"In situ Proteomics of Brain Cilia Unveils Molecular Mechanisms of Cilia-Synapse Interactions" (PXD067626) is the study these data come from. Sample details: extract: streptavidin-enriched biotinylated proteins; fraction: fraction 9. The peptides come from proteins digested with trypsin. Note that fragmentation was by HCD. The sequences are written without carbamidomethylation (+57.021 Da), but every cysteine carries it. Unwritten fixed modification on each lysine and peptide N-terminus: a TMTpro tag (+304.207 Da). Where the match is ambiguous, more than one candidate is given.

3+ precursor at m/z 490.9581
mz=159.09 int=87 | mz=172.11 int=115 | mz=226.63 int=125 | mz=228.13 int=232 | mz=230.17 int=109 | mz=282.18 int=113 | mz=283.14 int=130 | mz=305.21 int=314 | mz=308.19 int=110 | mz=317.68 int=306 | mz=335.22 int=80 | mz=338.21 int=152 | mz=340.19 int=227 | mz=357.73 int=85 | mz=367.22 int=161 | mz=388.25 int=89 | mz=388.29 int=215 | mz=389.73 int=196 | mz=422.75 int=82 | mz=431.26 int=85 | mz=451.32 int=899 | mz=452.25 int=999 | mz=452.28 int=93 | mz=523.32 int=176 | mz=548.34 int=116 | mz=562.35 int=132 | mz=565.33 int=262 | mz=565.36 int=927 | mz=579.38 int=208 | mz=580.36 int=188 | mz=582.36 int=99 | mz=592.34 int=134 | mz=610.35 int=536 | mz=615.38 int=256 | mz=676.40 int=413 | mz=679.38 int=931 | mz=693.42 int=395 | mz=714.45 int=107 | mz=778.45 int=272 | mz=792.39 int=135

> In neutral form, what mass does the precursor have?
1469.852 Da, which is the difference m/z − 1.00728 multiplied by 3.

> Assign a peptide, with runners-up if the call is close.
M(ox)LNVQNK
Estimated confidence: 99%

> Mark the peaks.
451.32: y1 | 565.36: y2 | 693.42: y3 | 452.25: b1 | 565.33: b2 | 679.38: b3 | 778.45: b4 | 548.34: y2-NH3 | 676.40: y3-NH3 | 615.38: b3-CH4SO | 714.45: b4-CH4SO | 228.13: internal LN | 305.21: tag ion

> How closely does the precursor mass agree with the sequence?
Against the calculated m/z of 490.9580, the error is +0.2 ppm.

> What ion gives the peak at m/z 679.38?
Peak at m/z 679.38, assigned b3: the first 3 residues (MLN), charge 1+.

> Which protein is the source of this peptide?
Tubulin beta-4B chain (Tubb4b, P68372), residues 330 to 336 (other genes whose proteins hold it: 3).

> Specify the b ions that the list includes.
b1, b2, b3 and b4.